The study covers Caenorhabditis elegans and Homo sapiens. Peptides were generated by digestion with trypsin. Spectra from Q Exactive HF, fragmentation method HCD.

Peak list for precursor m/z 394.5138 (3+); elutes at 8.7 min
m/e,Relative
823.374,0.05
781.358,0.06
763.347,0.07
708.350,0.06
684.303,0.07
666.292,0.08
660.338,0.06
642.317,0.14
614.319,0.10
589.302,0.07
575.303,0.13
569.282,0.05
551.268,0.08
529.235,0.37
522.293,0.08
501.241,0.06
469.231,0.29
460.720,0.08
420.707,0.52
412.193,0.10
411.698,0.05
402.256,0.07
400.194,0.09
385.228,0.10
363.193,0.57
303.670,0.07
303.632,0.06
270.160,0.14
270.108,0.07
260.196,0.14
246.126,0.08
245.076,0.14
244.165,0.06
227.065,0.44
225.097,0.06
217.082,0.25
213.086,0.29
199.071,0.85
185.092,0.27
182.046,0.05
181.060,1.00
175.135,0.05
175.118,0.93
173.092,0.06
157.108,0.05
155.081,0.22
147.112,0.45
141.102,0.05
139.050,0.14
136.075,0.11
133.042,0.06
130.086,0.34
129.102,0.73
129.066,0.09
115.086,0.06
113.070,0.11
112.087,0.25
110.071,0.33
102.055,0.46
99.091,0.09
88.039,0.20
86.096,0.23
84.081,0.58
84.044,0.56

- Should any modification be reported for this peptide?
  No modification to report.

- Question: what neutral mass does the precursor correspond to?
  It comes to 1180.520 Da, via (m/z − 1.00728) × 3.

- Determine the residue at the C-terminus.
  R = arginine.

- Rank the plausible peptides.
  EDPDGEHARR (very strong)

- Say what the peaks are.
  84.044	immonium E-H2O
88.039	immonium D
102.055	a1
110.071	immonium H
112.087	immonium R-NH3
157.108	y1-H2O
175.118	y1
217.082	a2
227.065	b2-H2O
245.076	b2
270.108	int. PDG
270.160	y4^2+
363.193	y6^2+
385.228	y3-NH3
402.256	y3
411.698	y7-H2O^2+
412.193	y7-NH3^2+
420.707	y7^2+
460.720	y8-NH3^2+
469.231	y8^2+
522.293	y4-NH3
708.350	y6-NH3
823.374	y7-NH3

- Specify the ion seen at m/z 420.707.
  The peak at m/z 420.707 belongs to y7^2+, i.e. the last 7 residues (DGEHARR), charge 2+.